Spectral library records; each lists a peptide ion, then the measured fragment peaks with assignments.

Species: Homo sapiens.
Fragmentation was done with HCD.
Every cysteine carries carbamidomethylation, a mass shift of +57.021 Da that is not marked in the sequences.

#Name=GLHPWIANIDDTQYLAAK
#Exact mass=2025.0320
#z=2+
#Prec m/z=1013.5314
   Product m/z         Height            Ion
       110.073            463     immonium H
       129.103             72         y1-H2O
       130.087             35         y1-NH3
       136.077            143     immonium Y
       147.114             68             y1
       213.088             80
       218.151            154             y2
       235.121            105    internal-HP
       256.146             67 internal-PW-CO
       277.121             41
       284.141            175    internal-PW
       289.189            168             y3
       290.163            509         b3-H2O
       308.174            999             b3
       376.154             91
       397.226             81   internal-PWI
       402.276             98             y4
       405.228             41             b4
       465.200             79
       468.265             39  internal-PWIA
       563.314             63             a5
       565.350             61
       591.309             94             b5
       667.333             55          b12^2
       676.399             44             a6
       695.395             52 internal-PWIANI
       704.393            149             b6
       722.864             39
       775.432             90             b7
       794.448            111             y7
       812.897             63          b14^2
       813.399             72      b14^2 13C
       859.947            133          y15^2
       860.450            156      y15^2 13C
       889.477             73             b8
       909.478             87             y8
       919.475             96      y16-H2O^2
       925.454             42
       928.476             56          y16^2
       928.980             90      y16^2 13C
       996.514             63
      1002.565             57             b9
      1005.031             47
      1024.503            117             y9
      1117.589             43            b10
      1137.586             55            y10
      1232.616             42            b11
      1233.618             53        y11-H2O
      1234.603             36        y11-NH3
      1251.638             96            y11
      1322.671            245            y12
      1333.669             40            b12
      1435.755            107            y13
      1436.750            127        y13 13C
      1461.725             59            b13
      1621.832             68            y14
      1622.841             84        y14 13C
      1623.816             39
      1625.795             54
      1701.855             37        y15-NH3
      1718.891            376            y15
      1719.891            558        y15 13C
      1738.885             40
      1809.914             39
ID confidence: 0.99

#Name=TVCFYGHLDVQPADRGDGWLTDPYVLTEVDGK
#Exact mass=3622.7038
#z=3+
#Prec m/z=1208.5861
   Product m/z         Height            Ion
       129.104             92         y1-H2O
       204.136            481             y2
       240.136             79
       319.164            350             y3
       418.232            262             y4
       506.209             97
       547.274             77             y5
       648.322            355             y6
       761.411            237             y7
       768.436            235
       835.359            105
       837.368             88
       860.475             96             y8
       863.349             74
       864.332             73
       865.367             98             b7
       965.957             78
       966.144            154
       966.450            200          b17^2
       978.446             93             b8
      1091.473            160
      1093.480             99             b9
      1120.602            999            y10
      1122.847             72
      1123.214             89
      1144.515             97          b20^2
      1145.031             82
      1152.563            266          y21^2
      1154.060            163
      1177.167             76
      1184.532            236
      1185.555             76
      1190.547             89
      1192.551             73            b10
      1194.565             77
      1195.044            225          b21^2
      1202.250            242
      1235.625             86            y11
      1243.580            155      b22-H2O^2
      1251.584            307
      1252.073            652
      1266.650            102
      1318.591             88
      1319.590             91
      1320.605            228            b11
      1323.651            181          y24^2
      1324.159            322      y24^2 13C
      1324.638             83
      1380.195             91          y25^2
      1380.685            285
      1382.632             81          b24^2
      1383.136            213      b24^2 13C
      1431.680            205
      1449.235            198
      1449.695            150
      1477.738            281
      1559.268             81
      1603.730             92            b14
      1653.309             88          b29^2
      1692.834            104            y15
      1693.867            171
      1710.751            119
      1711.287             76
      1833.867             87
ID confidence: 0.99

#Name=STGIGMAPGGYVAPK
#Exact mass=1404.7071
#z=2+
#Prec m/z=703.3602
   Product m/z         Height            Ion
       101.071            117
       102.055            193
       104.053            113     immonium M
       110.071            422
       120.081            413
       129.102            815         y1-H2O
       130.049            115
       130.086             57         y1-NH3
       136.075            337     immonium Y
       137.116            767
       141.102             57
       143.081             56
       143.117            417
       147.076            138
       147.112            182             y1
       155.081            166
       157.096             64
       159.112             55
       167.081             55
       169.096            115
       171.075            163         b2-H2O
       171.112            158
       173.128             56
       175.118            133
       181.138            162
       185.091            124
       187.143             67
       189.086            165             b2
       197.127            133
       200.139            203
       201.123            126
       212.102             66   internal-PGG
       215.138            135
       217.081             66
       226.118             58   internal-APG
       226.154             56         y2-H2O
       228.097            469         b3-H2O
       228.133            182   internal-GIG
       244.128            113
       244.164            236             y2
       246.108            200             b3
       286.175            999
       313.186             65
       315.201            153             y3
       331.196            208
       354.179             54
       370.207            100
       373.207            123
       374.209            141
       375.163            108  internal-PGGY
       394.717             61           y8^2
       398.201            299         b5-H2O
       416.212            170             b5
       474.233            145 internal-PGGYV
       517.274            113
       545.269            334 internal-PGGYVA
       582.265             57
       691.371             53             y7
       699.379            139
       788.427            684             y8
       859.464            294             y9
       990.497            116            y10
      1047.527            485            y11
      1048.517            167
ID confidence: 0.99

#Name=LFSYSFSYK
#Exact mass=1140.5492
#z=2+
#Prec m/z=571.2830
   Product m/z         Height            Ion
       110.071             71
       120.081            999     immonium F
       129.102            201         y1-H2O
       130.086            134         y1-NH3
       136.076            274     immonium Y
       143.118             49
       147.113            186             y1
       158.093             55
       167.093             62
       173.128            288
       175.119            182
       183.113             46
       199.181             37
       201.123            124
       202.083             66
       207.113             56 internal-FS-CO
       223.108            173 internal-SY-CO
       228.134             54
       229.119             40
       233.165            837             a2
       235.107            128    internal-FS
       251.103            126    internal-SY
       255.146             47
       257.161             37
       261.160            210             b2
       292.166             53         y2-H2O
       303.203             44
       304.129             76 internal-SFS-H2O
       309.182             49
       310.176            218             y2
       320.124            117 internal-SYS-H2O
       322.139             78   internal-SFS
       327.192             61
       337.213             42
       338.134             94   internal-SYS
       348.192             49             b3
       379.200             36         y3-H2O
       380.161             69
       397.208            333             y3
       417.245             79
       439.199             70
       455.224             56
       457.209             48
       467.193            128
       485.204             45  internal-FSYS
       505.734             40       y8-H2O^2
       526.262            104         y4-H2O
       530.328             40
       536.213             45
       544.276            154             y4
       553.361            106
       554.225             49
       613.297             43         y5-H2O
       629.397             50
       631.308            306             y5
       639.345             38
       640.348             48
       794.372            213             y6
       800.408             41
       863.385             62         y7-H2O
       881.403            666             y7
       891.380             43
      1010.459             91         y8-H2O
      1028.472            198             y8
ID confidence: 0.99